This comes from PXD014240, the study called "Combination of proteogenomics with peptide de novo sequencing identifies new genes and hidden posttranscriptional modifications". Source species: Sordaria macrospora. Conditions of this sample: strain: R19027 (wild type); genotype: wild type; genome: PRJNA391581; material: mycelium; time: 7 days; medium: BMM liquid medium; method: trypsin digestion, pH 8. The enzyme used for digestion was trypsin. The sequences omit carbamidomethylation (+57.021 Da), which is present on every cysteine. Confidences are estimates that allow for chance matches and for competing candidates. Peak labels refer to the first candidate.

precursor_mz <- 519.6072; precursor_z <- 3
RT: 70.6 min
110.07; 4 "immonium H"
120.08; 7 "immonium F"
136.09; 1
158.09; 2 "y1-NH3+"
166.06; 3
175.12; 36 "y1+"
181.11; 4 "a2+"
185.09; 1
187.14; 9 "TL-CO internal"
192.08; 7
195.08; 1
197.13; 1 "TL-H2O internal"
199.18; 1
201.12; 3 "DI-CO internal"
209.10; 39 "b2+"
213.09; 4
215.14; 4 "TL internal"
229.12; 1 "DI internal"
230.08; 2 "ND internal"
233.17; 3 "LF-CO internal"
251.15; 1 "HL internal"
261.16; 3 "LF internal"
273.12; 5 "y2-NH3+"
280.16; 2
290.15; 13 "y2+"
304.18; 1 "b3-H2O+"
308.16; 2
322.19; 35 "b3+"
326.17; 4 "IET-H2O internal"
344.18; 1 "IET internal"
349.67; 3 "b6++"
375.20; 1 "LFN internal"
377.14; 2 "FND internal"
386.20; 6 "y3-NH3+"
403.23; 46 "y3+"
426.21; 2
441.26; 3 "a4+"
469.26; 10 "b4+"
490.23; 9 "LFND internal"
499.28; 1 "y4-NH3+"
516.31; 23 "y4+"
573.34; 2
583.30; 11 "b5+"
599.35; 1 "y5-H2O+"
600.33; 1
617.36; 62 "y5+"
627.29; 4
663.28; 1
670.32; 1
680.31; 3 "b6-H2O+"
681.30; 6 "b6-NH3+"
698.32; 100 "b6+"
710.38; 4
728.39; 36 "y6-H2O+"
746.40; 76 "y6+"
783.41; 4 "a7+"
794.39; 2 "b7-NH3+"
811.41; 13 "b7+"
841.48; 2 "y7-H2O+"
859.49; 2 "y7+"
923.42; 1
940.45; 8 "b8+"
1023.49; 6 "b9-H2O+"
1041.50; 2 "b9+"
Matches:
  AHLFNDIETLLDR (99%)
PTMs: none
Precursor mass error: +0.2 ppm
Bonds covered: 11 of 12
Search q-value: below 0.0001
Protein match: Actin-related protein 8 (SMACR_07086, A0A8S8ZLG7)
Protein positions: 270-282
Protein's organism: Sordaria macrospora
Precursor neutral mass: 1555.800 Da
Stretches of unproven order: A1-H2